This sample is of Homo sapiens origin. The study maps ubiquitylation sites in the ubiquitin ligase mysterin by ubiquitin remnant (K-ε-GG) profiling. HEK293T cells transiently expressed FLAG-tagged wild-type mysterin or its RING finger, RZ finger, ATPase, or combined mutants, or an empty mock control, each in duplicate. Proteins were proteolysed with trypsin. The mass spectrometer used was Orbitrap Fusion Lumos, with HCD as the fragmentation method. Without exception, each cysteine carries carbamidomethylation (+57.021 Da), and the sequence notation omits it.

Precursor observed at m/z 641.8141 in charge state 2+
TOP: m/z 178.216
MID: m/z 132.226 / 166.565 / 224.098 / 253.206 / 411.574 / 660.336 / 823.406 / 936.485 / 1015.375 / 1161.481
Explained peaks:
660.336 → y4
823.406 → y5 +Y
936.485 → y6 +L
Peptide call: VSCLYNEK[+114.0429]R
Posterior probability: 90%
Close rivals: -
Molecular formula: C53H87N17O18S | Calculated mass: 1281.6136 Da | Share of listed intensity explained: 17% | Cleavages seen: 3 of 8 | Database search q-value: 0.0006 | Protein match: RPA-related protein RADX (RADX, Q6NSI4) | Protein positions: 134-142 | Protein's organism: Homo sapiens | Precursor neutral mass: 1281.614 Da | Stretches of unproven order: V1-C3, N6-R9